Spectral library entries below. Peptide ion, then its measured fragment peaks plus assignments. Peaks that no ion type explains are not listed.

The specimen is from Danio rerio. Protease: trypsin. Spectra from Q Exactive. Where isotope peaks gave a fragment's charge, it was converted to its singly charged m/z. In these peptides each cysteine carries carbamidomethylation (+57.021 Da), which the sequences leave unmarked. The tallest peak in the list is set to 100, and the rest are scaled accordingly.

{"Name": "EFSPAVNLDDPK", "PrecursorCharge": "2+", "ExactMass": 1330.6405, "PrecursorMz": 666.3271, "m_z": [102.055,120.081,129.102,141.102,147.113,157.097,169.097,185.092,226.155,244.165,249.123,256.129,259.108,268.165,277.118,327.203,346.139,382.210,443.194,474.220,587.301,701.344,800.410,871.450,968.503], "relInt": [4,17,19,12,14,7,20,6,11,100,49,9,12,6,16,4,11,4,5,5,5,23,16,17,51], "ann": ["a1","immonium F","y1-H2O","PA-CO internal","y1","SP-CO internal","PA internal","SP internal","y2-H2O","y2","a2","SPA internal","b2-H2O","PAV internal","b2","VNL internal","b3-H2O","PAVN internal","b4-H2O","y4","y5","y6","y7","y8","y9"]}
Assignment confidence: confident, 99%

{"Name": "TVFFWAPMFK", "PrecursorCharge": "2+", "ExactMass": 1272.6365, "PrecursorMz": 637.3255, "m_z": [120.081,129.102,130.086,147.113,159.091,169.097,173.128,201.106,201.123,229.100,258.124,267.149,276.170,294.180,295.144,306.159,330.181,334.154,348.191,376.167,405.191,425.220,481.222,522.274,552.258,593.310,779.389,926.458,1073.526], "relInt": [53,7,2,4,9,2,100,3,44,10,2,22,2,18,6,2,2,3,9,6,3,3,4,61,3,19,30,16,24], "ann": ["immonium F","y1-H2O","y1-NH3","y1","immonium W","AP internal","a2","PM-CO internal","b2","PM internal","WA internal","FF-CO internal","y2-H2O","y2","FF internal","FW-CO internal","b3-H2O","FW internal","b3","PMF internal","FWA internal","y3","FFW internal","y4","FFWA internal","y5","y6","y7","y8"]}
Assignment confidence: confident, 99%